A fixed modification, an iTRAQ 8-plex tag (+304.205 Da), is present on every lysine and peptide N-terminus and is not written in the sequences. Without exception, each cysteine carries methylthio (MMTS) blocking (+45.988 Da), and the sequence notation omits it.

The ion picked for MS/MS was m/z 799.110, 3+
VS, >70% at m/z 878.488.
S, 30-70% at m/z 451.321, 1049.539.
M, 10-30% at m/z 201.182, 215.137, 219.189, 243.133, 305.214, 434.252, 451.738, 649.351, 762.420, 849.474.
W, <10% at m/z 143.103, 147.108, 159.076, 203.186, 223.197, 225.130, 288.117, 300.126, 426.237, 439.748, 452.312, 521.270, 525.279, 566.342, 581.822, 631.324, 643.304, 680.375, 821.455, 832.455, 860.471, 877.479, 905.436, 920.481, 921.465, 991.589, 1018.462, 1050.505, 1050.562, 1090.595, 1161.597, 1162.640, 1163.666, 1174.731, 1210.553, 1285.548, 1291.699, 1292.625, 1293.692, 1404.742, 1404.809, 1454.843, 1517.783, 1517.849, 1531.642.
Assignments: 451.32 y1+, 566.34 y2+, 680.38 y3+, 878.49 y5+, 439.75 y5++, 991.59 y6+, 434.25 b1+, 649.35 b3+, 762.42 b4+, 849.47 b5+, 920.48 b6+, 1049.54 b7+, 1162.64 b8+, 1404.74 b10+, 1517.85 b11+, 860.47 y5-H2O+, 631.32 b3-H2O+, 159.08 int SA, 215.14 int EI-CO, 243.13 int EI, 288.12 int SAE, 426.24 int LPTN, 305.21 intact tag
Putative peptide: ESQISAEIELLPTNDK
Confidence: very strong, 99%
Other contenders: n/a
Modifications: only the fixed ones
Formula: C90[13C]14H175N25[15N]2O36
Calculated mass: 2394.3103 Da
Matched intensity: 66%
Protein's organism: Homo sapiens
Observed mass: 2394.308 Da

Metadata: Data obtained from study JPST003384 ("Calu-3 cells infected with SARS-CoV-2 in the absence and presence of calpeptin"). Organism: Homo sapiens. Sample conditions: strain: Calu-3; material: cells. Cleaved with trypsin. Source instrument: TripleTOF 5600.